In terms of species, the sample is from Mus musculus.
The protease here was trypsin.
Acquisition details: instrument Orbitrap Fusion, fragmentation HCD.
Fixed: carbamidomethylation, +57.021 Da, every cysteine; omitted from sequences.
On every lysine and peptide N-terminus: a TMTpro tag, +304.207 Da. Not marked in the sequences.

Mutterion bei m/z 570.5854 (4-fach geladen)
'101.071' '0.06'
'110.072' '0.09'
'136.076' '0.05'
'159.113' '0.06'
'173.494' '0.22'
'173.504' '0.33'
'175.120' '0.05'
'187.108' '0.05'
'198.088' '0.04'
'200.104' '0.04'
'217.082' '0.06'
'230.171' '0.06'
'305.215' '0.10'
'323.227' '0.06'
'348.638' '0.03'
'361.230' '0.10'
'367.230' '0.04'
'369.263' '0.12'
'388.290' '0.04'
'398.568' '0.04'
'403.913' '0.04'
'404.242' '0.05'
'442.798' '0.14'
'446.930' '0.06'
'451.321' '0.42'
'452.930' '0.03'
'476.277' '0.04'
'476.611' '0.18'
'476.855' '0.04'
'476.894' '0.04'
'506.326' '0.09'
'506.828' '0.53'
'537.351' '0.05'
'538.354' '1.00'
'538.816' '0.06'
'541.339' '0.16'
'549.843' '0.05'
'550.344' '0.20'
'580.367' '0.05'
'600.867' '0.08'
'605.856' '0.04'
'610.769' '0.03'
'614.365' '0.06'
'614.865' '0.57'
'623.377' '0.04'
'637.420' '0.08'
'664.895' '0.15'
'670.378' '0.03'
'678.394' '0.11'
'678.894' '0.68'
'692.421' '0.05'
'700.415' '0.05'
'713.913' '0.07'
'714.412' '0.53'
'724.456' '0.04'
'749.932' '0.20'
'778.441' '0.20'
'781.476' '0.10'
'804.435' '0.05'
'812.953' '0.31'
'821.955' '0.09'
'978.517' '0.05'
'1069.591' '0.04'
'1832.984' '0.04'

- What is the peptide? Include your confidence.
    KFQSEQAAGSVSK (0.99)

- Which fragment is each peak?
  * 101.071 = Imm-Q
* 159.113 = int(SV-CO)
* 187.108 = int(SV)
* 200.104 = int(QA)
* 217.082 = int(SE)
* 305.215 = intact tag
* 369.263 = b(1)^2
* 442.798 = b(2)^2
* 451.321 = y(1)
* 506.828 = b(3)^2
* 538.354 = y(2)
* 541.339 = b(4)-H2O^2
* 550.344 = b(4)^2
* 605.856 = b(5)-H2O^2
* 614.865 = b(5)^2
* 637.420 = y(3)
* 670.378 = b(6)-NH3^2
* 678.894 = b(6)^2
* 714.412 = b(7)^2
* 724.456 = y(4)
* 749.932 = b(8)^2
* 778.441 = b(9)^2
* 781.476 = y(5)
* 812.953 = b(10)-H2O^2
* 821.955 = b(10)^2

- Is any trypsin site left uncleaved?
  Cleavage did not occur after K1; the total is 1.

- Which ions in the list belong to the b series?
  b1, b2, b3, b4, b5, b6, b7, b8, b9 and b10.